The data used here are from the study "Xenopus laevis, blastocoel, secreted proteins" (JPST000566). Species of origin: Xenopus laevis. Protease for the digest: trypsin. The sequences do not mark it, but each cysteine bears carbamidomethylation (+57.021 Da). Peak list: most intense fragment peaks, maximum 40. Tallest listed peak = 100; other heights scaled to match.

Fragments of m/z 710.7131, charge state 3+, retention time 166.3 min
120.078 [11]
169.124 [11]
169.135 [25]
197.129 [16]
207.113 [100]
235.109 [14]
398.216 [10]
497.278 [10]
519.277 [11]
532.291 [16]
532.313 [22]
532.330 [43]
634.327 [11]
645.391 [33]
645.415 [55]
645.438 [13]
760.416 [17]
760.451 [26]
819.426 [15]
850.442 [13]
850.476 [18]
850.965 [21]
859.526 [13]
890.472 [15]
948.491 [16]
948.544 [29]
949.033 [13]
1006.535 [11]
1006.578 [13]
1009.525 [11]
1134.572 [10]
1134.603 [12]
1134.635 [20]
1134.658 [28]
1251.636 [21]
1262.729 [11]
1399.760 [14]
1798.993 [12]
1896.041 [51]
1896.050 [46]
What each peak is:
m/z 207.11: a2
m/z 645.42: y5
m/z 1896.04: y17
m/z 532.33: y4
m/z 760.45: y6
m/z 169.14: PV-28 internal
m/z 1134.64: y10
m/z 948.49: y17^2+
m/z 197.13: PV internal
m/z 1399.76: y12
m/z 235.11: b2
m/z 859.53: y7
m/z 1006.58: y8
m/z 850.44: y15^2+
m/z 1798.99: y16
m/z 1262.73: y11
m/z 120.08: immonium F
m/z 497.28: PVSNV internal
Call: SFPVSNVHQGAFVDLPLFR
Reliability: secure
Could also be: none
Modified residues: none; Explained intensity: 54%; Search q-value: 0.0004; Protein's organism: Xenopus laevis; Measured neutral mass: 2129.117 Da